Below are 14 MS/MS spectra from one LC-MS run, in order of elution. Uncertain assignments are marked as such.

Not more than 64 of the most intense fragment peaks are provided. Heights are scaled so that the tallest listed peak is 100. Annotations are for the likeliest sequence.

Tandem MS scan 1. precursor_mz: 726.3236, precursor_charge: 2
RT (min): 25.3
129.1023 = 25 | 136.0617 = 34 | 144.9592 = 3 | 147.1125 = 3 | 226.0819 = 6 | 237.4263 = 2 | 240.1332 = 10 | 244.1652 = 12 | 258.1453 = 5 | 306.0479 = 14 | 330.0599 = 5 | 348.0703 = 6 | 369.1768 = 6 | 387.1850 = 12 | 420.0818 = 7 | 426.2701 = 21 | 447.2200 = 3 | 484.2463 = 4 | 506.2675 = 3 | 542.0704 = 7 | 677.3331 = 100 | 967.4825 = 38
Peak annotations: y1 +K (147.1125), y2 +P (244.1652), b2 +KE (258.1453), b3 +E (387.1850), b4 +P (484.2463), y1-H2O (129.1023), y4-H3PO4 (426.2701), y9-H3PO4 (967.4825), b2-H2O (240.1332), b3-H2O (369.1768), precursor-H3PO4++ (677.3331)
Possible sequences:
- KEEPSQNDIS(+79.97)PK (prob. 0.95)
- KEEPS(+79.97)QNDISPK (prob. 0.05)
Same sequence; the site is what is uncertain.
Modifications: phosphorylation on S10 | Measured neutral mass: 1450.633 Da

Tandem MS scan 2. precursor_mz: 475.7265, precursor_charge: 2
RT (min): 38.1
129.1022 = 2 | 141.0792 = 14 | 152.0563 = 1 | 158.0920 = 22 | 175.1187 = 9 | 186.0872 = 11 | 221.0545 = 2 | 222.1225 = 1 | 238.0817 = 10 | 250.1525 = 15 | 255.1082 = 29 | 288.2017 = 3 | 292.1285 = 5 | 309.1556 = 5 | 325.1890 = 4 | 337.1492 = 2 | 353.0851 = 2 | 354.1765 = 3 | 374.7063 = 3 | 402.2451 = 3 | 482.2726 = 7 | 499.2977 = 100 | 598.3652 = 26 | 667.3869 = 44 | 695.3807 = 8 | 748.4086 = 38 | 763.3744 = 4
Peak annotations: y1 +R (175.1187), y2 +L (288.2017), y3 +N (402.2451), y4 +P (499.2977), y4++ (250.1525), y5 +V (598.3652), b2 +NA (186.0872), b3 +S(+79.97) (353.0851), y4-NH3 (482.2726), y6-H3PO4 (667.3869), b3-H3PO4 (255.1082), b4-H3PO4 (354.1765), a2 (158.0920), int. PNL (325.1890)
Possible sequences:
- NAS(+79.97)VPNLR (prob. 0.99)
Modifications: phosphorylation on S3 | Measured neutral mass: 949.438 Da

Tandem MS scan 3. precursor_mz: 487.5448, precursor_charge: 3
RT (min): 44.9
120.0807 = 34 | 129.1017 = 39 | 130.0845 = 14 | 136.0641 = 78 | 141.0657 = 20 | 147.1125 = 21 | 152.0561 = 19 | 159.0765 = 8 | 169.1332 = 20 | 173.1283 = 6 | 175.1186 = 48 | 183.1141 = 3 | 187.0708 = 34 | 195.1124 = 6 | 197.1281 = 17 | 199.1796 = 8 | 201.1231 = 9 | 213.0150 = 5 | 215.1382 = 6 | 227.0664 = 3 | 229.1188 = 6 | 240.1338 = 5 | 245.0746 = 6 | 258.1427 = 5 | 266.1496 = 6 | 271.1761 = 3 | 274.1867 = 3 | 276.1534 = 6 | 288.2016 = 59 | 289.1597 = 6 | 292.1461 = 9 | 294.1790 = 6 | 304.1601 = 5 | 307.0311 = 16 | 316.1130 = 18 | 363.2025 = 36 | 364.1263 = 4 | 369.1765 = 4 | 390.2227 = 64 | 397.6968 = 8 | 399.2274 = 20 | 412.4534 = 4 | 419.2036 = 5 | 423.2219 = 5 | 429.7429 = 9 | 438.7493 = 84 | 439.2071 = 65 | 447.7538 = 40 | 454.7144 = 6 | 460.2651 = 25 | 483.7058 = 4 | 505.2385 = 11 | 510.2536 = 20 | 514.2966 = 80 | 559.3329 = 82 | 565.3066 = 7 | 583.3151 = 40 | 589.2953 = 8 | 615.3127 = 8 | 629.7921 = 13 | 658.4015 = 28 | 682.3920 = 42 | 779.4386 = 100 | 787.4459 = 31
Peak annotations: y1 +K (147.1125), y2 +E (276.1534), y3 +F (423.2219), y4 +S (510.2536), y6++ +HF (397.6968), y7++ +N (454.7144), y8++ +T (505.2385), y1-H2O (129.1017), y1-NH3 (130.0845), y2-H2O (258.1427), imm. F (120.0807)
Possible sequences:
- NGS(+79.97)LTNHFSFEK (prob. 0.85)
- something unlisted (prob. 0.15)
Modifications: phosphorylation on S3 | Measured neutral mass: 1459.613 Da

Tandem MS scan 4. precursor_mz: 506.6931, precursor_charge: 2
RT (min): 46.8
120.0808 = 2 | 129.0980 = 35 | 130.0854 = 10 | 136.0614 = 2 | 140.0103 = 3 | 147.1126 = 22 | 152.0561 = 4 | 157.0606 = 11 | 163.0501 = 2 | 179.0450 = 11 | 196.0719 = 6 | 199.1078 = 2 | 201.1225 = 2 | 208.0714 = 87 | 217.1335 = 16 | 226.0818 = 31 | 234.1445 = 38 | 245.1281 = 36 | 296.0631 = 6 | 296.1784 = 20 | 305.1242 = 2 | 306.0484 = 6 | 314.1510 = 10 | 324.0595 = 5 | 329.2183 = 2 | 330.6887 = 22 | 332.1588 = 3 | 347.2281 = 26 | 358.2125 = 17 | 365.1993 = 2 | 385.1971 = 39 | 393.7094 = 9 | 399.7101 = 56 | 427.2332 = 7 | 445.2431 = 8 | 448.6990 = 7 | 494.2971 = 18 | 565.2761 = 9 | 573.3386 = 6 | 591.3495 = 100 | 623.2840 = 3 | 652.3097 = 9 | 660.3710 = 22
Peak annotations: y1 +K (147.1126), y2 +S (234.1445), y3 +L (347.2281), y4 +F (494.2971), y5 +P (591.3495), y5++ (296.1784), y1-NH3 (130.0854), y3-H2O (329.2183), y5-H2O (573.3386), y6-H3PO4 (660.3710), y6-H3PO4++ (330.6887), b2-H3PO4 (157.0606), b3-H3PO4 (324.0595), int. LS (201.1225), int. PF-CO (217.1335), int. PF (245.1281), int. PFL (358.2125), int. PFLS (445.2431), imm. F (120.0808)
Possible sequences:
- SS(+79.97)S(+79.97)PFLSK (prob. 0.50)
- S(+79.97)SS(+79.97)PFLSK (prob. 0.50)
Same sequence; the site is what is uncertain.
Measured neutral mass: 1011.372 Da

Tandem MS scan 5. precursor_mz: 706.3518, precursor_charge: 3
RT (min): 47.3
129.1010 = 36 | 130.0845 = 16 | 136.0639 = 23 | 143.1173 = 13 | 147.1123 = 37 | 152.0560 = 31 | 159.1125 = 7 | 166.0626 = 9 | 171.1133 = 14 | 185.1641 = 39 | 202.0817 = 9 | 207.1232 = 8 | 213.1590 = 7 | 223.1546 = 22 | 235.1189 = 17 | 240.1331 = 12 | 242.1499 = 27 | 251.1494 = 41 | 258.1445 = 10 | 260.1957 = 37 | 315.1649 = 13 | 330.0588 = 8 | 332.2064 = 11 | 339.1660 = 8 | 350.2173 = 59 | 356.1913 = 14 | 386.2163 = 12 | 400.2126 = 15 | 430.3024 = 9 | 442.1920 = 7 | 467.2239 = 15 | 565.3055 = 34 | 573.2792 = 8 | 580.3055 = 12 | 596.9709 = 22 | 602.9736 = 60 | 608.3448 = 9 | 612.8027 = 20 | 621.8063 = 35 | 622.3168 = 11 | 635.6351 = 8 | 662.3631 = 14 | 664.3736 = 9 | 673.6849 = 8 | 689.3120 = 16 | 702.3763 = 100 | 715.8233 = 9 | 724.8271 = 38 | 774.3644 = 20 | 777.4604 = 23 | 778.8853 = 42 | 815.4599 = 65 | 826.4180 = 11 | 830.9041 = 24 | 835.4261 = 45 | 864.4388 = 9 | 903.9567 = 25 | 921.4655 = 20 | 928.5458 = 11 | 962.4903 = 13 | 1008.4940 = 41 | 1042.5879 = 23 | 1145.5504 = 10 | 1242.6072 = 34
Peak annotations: y1 +K (147.1123), y2 +L (260.1957), y4 +AV (430.3024), y17+++ (635.6351), b2 +VI (213.1590), b3 +H (350.2173), b6 +LSN (664.3736), b7 +L (777.4604), y1-H2O (129.1010), y1-NH3 (130.0845), y8-H3PO4 (864.4388), y9-H3PO4 (921.4655), y10-H3PO4 (1008.4940), y11-H3PO4 (1145.5504), y11-H3PO4++ (573.2792), y12-H3PO4 (1242.6072), y12-H3PO4++ (621.8063), y15-H3PO4++ (778.8853), y16-H3PO4++ (835.4261), y17-H3PO4++ (903.9567), b3-H2O (332.2064), b16-H3PO4++ (830.9041), a2 (185.1641), precursor-H3PO4+++ (673.6849), int. SAV-H2O (240.1331), int. SAV (258.1445), int. LSN (315.1649)
Possible sequences:
- VIHLSNLPHSGYS(+79.97)DSAVLK (prob. 0.65)
- VIHLSNLPHSGYSDS(+79.97)AVLK (prob. 0.35)
Same sequence; the site is what is uncertain.
Measured neutral mass: 2116.034 Da

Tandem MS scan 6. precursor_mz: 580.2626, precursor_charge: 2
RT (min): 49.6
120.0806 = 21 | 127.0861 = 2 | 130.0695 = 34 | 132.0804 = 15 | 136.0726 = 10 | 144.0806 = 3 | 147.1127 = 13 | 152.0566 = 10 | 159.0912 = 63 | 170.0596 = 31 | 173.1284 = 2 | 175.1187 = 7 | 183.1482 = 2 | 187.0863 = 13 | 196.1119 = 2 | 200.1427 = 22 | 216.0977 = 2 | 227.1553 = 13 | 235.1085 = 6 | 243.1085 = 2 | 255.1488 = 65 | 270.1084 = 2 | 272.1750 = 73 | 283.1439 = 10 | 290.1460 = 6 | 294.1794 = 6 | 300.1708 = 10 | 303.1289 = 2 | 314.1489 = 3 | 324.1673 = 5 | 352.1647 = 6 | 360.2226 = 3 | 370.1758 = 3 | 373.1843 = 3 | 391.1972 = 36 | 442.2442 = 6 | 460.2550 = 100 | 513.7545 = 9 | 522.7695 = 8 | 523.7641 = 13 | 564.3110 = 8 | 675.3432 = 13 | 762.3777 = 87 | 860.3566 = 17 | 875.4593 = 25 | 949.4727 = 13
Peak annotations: y1 +K (147.1127), y2 +F (294.1794), y7 (860.3566), b2 +WL (300.1708), y4-H3PO4 (460.2550), y6-H3PO4 (675.3432), y7-H3PO4 (762.3777), y8-H3PO4 (875.4593), a2 (272.1750), int. SQ (216.0977), int. SSQ (303.1289), imm. F (120.0806), imm. W (159.0912)
Possible sequences:
- WLSSQPS(+79.97)FK (prob. 0.90)
- WLSS(+79.97)QPSFK (prob. 0.05)
Same sequence; the site is what is uncertain.
Modifications: phosphorylation on S7 | Measured neutral mass: 1158.511 Da

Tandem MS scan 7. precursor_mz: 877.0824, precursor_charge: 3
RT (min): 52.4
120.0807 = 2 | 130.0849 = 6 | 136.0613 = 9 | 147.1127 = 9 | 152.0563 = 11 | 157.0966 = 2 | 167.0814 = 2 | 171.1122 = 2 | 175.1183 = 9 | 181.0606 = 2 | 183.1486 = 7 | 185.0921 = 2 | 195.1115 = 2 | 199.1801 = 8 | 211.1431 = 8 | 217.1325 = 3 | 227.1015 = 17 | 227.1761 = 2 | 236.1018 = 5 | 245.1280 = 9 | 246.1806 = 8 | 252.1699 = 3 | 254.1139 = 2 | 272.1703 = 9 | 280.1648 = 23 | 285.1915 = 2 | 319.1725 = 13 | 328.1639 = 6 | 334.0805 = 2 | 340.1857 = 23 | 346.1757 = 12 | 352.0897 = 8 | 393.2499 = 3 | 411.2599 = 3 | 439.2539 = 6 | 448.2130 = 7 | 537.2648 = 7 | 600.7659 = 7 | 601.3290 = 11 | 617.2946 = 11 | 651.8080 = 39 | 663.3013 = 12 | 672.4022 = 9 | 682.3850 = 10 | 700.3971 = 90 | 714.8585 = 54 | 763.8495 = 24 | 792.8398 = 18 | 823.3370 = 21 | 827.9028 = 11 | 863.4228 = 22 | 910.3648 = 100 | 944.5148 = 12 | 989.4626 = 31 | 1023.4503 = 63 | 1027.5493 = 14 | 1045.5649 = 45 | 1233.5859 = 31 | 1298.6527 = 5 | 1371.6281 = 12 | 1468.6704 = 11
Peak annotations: y1 +R (175.1183), y3 +GS (319.1725), y4 +E (448.2130), y6 +SQ (663.3013), y7 +C(+57.02) (823.3370), y8 +S (910.3648), y9 +L (1023.4503), y11 +PL (1233.5859), y11++ (617.2946), y14++ +PSS(+79.97) (792.8398), b3 +KGV (285.1915), b7 (601.3290), b8 +V (700.3971), b10 +PF (944.5148), b11 +T (1045.5649), y12-H3PO4++ (651.8080), b8-H2O (682.3850), b11-H2O (1027.5493), a8 (672.4022), int. GV (157.0966), int. PS-H2O (167.0814), int. AV (171.1122), int. PL-CO (183.1486), int. PS (185.0921), int. LL-CO (199.1801), int. PL (211.1431), int. PF-CO (217.1325), int. LL (227.1761), int. PF (245.1280), int. PFT-H2O (328.1639), int. PSS(+79.97)-H2O (334.0805), int. PFT (346.1757), int. PSS(+79.97) (352.0897), int. PLLS (411.2599), imm. F (120.0807)
Possible sequences:
- KGVSASAVPFTPSS(+79.97)PLLSC(+57.02)SQEGSR (prob. 0.90)
- KGVSASAVPFTPS(+79.97)SPLLSC(+57.02)SQEGSR (prob. 0.10)
Same sequence; the site is what is uncertain.
Modifications: phosphorylation on S14 and carbamidomethylation on C19 | Measured neutral mass: 2628.225 Da

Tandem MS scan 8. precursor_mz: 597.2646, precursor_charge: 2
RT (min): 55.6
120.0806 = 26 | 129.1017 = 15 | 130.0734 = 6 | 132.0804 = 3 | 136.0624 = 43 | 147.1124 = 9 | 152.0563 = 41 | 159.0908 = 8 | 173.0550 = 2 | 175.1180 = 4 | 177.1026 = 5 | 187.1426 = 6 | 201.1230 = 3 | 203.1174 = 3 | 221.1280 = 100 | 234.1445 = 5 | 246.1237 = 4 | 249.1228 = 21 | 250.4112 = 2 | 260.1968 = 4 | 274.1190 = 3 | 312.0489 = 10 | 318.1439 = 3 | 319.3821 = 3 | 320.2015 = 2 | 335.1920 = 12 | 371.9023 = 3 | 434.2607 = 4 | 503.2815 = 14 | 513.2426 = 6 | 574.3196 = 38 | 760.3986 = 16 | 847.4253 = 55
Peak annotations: y1 +K (147.1124), y2 +S (234.1445), y3 +T (335.1920), y4 +V (434.2607), b2 +TF (249.1228), y1-H2O (129.1017), y5-H3PO4 (503.2815), y6-H3PO4 (574.3196), y7-H3PO4 (760.3986), y8-H3PO4 (847.4253), b3-H2O (318.1439), a2 (221.1280), int. VT (201.1230), int. SW-CO (246.1237), int. SW (274.1190), imm. F (120.0806), imm. W (159.0908)
Possible sequences:
- TFSWAS(+79.97)VTSK (prob. 0.99)
Modifications: phosphorylation on S6 | Measured neutral mass: 1192.515 Da

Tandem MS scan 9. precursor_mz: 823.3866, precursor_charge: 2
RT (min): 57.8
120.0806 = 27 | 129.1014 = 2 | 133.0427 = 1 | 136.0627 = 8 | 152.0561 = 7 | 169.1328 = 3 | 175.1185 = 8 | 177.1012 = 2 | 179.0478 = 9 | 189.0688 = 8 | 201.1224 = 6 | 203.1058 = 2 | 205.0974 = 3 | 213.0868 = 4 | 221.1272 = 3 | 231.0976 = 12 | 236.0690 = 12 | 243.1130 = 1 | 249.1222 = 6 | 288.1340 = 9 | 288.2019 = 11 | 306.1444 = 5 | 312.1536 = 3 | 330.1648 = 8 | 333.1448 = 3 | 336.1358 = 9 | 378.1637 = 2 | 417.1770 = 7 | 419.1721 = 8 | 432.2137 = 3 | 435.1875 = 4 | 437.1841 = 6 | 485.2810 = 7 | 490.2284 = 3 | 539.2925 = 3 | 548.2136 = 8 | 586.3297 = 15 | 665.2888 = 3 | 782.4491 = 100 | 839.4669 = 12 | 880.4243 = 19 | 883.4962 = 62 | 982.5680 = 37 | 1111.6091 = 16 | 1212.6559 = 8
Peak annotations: y1 +R (175.1185), y2 +L (288.2019), y8 (880.4243), b2 +MG (189.0688), b3 +F (336.1358), b4 +T (437.1841), b6 +EV (665.2888), y5-H3PO4 (485.2810), y6-H3PO4 (586.3297), y8-H3PO4 (782.4491), y9-H3PO4 (883.4962), y10-H3PO4 (982.5680), y11-H3PO4 (1111.6091), y12-H3PO4 (1212.6559), b4-H2O (419.1721), b5-H2O (548.2136), int. GF-CO (177.1012), int. VT (201.1224), int. GF (205.0974), int. TE-H2O (213.0868), int. FT-CO (221.1272), int. TE (231.0976), int. FT (249.1222), int. GFT-H2O (288.1340), int. GFT (306.1444), int. TEV-H2O (312.1536), int. TEV (330.1648), int. FTE (378.1637), int. GFTE (435.1875), imm. F (120.0806)
Possible sequences:
- MGFTEVTPVTGAS(+79.97)LR (prob. 0.95)
Modifications: phosphorylation on S13 | Measured neutral mass: 1644.759 Da

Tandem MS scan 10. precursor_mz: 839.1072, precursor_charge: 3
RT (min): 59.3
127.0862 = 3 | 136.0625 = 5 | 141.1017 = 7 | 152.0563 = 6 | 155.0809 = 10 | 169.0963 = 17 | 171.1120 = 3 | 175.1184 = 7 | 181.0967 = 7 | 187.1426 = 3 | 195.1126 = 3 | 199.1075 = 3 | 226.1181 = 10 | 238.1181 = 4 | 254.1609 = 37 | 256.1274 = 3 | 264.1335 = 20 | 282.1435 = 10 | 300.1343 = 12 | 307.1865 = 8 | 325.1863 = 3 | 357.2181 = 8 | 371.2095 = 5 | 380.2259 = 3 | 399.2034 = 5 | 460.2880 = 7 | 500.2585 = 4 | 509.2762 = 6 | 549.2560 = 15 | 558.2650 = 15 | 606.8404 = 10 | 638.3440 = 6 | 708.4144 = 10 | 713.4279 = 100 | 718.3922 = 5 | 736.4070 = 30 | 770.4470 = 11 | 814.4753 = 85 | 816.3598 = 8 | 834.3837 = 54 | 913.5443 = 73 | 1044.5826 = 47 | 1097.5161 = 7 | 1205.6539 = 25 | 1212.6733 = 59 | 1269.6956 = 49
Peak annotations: y1 +R (175.1184), y4 +ATI (460.2880), y7 +PGV (713.4279), y7++ (357.2181), y8 +T (814.4753), y9 +V (913.5443), y10 +M (1044.5826), y12 +PA (1212.6733), y12++ (606.8404), y13 +G (1269.6956), b2 +RP (254.1609), b8 (834.3837), b3-H2O (307.1865), b8-H3PO4 (736.4070), b11-H2O++ (558.2650), b13-H3PO4 (1205.6539), int. GP-CO (127.0862), int. PA-CO (141.1017), int. GP (155.0809), int. PA (169.0963), int. GL (171.1120), int. PT-H2O (181.0967), int. PT (199.1075), int. GPA (226.1181), int. TPG-H2O (238.1181), int. TPG (256.1274), int. PAM (300.1343), int. PGVA (325.1863), int. PAMV (399.2034)
Possible sequences:
- RPAS(+79.97)TAGLPTTLGPAMVTPGVATIR (prob. 0.60)
- RPAST(+79.97)AGLPTTLGPAMVTPGVATIR (prob. 0.30)
Same sequence; the site is what is uncertain.
Measured neutral mass: 2514.300 Da

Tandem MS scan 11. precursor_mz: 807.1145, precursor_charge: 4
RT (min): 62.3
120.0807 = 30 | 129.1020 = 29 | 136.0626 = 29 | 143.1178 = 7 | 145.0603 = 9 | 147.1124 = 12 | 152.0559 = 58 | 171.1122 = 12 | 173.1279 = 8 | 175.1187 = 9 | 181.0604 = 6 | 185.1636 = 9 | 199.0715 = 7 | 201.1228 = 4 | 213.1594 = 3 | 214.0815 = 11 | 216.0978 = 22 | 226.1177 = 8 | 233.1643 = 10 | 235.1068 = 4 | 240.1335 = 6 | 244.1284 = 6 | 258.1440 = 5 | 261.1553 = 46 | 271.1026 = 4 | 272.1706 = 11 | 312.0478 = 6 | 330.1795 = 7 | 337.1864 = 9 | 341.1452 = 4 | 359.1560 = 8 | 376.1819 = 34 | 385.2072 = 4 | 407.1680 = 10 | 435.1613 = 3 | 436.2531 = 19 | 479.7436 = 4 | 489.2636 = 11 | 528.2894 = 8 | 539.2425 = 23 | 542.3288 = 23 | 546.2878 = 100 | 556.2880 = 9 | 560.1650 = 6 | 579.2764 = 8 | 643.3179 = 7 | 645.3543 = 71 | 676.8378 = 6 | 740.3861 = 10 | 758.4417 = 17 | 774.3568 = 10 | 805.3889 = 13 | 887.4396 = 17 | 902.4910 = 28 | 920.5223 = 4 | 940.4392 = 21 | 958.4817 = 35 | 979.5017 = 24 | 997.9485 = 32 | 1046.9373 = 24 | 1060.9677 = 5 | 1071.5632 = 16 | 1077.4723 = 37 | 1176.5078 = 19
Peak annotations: y1 +K (147.1124), y2 +N (261.1553), y3 +D (376.1819), y4 +I (489.2636), y5 +G (546.2878), y6 +V (645.3543), y7 +L (758.4417), y9 +GS (902.4910), b2 +FS (235.1068), b5 +LAH (556.2880), b6 +S (643.3179), b7 +M (774.3568), b8 +L (887.4396), b9 +A (958.4817), b9++ (479.7436), b10 +I (1071.5632), b13++ +SGH (676.8378), b19++ (1046.9373), y1-H2O (129.1020), y2-NH3 (244.1284), y3-NH3 (359.1560), b3-H2O (330.1795), b18-H3PO4++ (940.4392), b19-H3PO4++ (997.9485), a5 (528.2894), int. GI-CO (143.1178), int. SG (145.0603), int. GI (171.1122), int. SL-CO (173.1279), int. LV-CO (185.1636), int. SL (201.1228), int. LV (213.1594), int. ISG-H2O (240.1335), int. ISG (258.1440), int. VGID (385.2072), imm. F (120.0807)
Possible sequences:
- FSLAHSMLAISGHLDS(+79.97)DDDSGSGSLVGIDNK (prob. 0.90)
- FSLAHSMLAIS(+79.97)GHLDSDDDSGSGSLVGIDNK (prob. 0.05)
Same sequence; the site is what is uncertain.
Modifications: phosphorylation on S16 | Measured neutral mass: 3224.429 Da

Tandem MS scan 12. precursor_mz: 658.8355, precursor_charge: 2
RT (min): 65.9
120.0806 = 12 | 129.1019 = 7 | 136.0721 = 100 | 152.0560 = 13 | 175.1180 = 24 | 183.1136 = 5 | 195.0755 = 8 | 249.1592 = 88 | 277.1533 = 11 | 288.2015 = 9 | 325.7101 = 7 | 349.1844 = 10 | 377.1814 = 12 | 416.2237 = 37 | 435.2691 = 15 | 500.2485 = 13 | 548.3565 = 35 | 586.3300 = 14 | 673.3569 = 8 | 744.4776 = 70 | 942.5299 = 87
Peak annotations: y1 +R (175.1180), y2 +L (288.2015), y3 +F (435.2691), y4 +L (548.3565), y6 +PV (744.4776), b2 +YI (277.1533), y8-H3PO4 (942.5299), a2 (249.1592), imm. F (120.0806)
Possible sequences:
- YIES(+79.97)PVLFLR (prob. 0.99)
Modifications: phosphorylation on S4 | Measured neutral mass: 1315.656 Da

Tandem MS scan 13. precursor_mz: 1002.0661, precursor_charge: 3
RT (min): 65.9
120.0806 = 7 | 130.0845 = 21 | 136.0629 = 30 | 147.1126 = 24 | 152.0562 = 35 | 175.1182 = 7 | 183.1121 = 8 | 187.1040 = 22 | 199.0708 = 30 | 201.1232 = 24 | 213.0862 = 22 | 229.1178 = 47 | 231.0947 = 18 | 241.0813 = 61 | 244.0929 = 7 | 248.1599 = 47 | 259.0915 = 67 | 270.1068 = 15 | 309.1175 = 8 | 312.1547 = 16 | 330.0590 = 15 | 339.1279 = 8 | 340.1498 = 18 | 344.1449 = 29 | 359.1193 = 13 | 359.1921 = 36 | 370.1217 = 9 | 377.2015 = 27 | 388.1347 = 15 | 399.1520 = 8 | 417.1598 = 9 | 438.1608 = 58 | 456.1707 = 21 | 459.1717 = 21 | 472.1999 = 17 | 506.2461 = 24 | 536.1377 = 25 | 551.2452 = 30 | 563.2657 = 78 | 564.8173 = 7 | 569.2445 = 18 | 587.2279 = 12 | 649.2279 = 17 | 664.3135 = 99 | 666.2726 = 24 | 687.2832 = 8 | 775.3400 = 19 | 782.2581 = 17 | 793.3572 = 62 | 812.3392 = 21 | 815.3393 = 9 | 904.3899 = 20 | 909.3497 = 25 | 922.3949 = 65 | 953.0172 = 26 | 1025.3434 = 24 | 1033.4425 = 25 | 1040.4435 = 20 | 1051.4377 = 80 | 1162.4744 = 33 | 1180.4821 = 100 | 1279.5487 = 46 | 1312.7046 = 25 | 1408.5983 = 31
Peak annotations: y1 +K (147.1126), y2 +T (248.1599), y3 +E (377.2015), y4 +E (506.2461), y5 +G (563.2657), y6 +T (664.3135), y7 +E (793.3572), y8 +E (922.3949), y9 +E (1051.4377), y10 +E (1180.4821), y11 +V (1279.5487), y12 +E (1408.5983), b6 (782.2581), b8 +QD (1025.3434), y1-NH3 (130.0845), y3-H2O (359.1921), y7-H2O (775.3400), y8-H2O (904.3899), y10-H2O (1162.4744), b2-NH3 (241.0813), b4-H3PO4 (456.1707), b4-H2O (536.1377), b5-H2O (649.2279), b7-H3PO4 (812.3392), b9-H3PO4 (1040.4435), int. LD-CO (201.1232), int. ET-H2O (213.0862), int. LD (229.1178), int. ET (231.0947), int. DQ (244.0929), int. EE (259.0915), int. DLD (344.1449), int. DQD (359.1193), int. EEE-H2O (370.1217), int. EEE (388.1347), int. EETG (417.1598), int. DLDD (459.1717), int. LDQD (472.1999)
Possible sequences:
- EQS(+79.97)ELDQDLDDVEEVEEEETGEETK (prob. 0.99)
Modifications: phosphorylation on S3 | Measured neutral mass: 3003.176 Da

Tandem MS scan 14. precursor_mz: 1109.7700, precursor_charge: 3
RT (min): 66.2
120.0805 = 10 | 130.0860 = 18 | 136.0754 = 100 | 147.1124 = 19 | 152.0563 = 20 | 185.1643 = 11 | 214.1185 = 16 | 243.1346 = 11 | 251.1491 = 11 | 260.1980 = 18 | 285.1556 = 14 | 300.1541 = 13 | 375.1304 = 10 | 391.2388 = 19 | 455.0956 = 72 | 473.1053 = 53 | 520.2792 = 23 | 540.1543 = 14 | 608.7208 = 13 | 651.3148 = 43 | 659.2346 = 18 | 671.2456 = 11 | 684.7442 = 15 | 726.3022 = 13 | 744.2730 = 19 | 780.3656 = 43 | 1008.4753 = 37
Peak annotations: y1 +K (147.1124), y2 +L (260.1980), y3 +M (391.2388), y4 +E (520.2792), y5 +M (651.3148), y6 +E (780.3656), y8 +DL (1008.4753), b2 +HL (251.1491), b6 (744.2730), b10++ (608.7208), b11++ +T (659.2346), y1-NH3 (130.0860), int. IE (243.1346), imm. Y (136.0754)
Possible sequences:
- HLS(+79.97)PNDNENDTSYVIES(+79.97)DEDLEMEMLK (prob. 0.55)
- HLS(+79.97)PNDNENDTS(+79.97)YVIESDEDLEMEMLK (prob. 0.20)
- HLS(+79.97)PNDNENDTSY(+79.97)VIESDEDLEMEMLK (prob. 0.10)
- HLS(+79.97)PNDNENDT(+79.97)SYVIESDEDLEMEMLK (prob. 0.05)
Same sequence; the site is what is uncertain.
Measured neutral mass: 3326.288 Da

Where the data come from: The biological material was derived from Homo sapiens. Recorded for this sample: material: cancer cell line. For digestion, trypsin was used. MS instrument: Q Exactive Plus.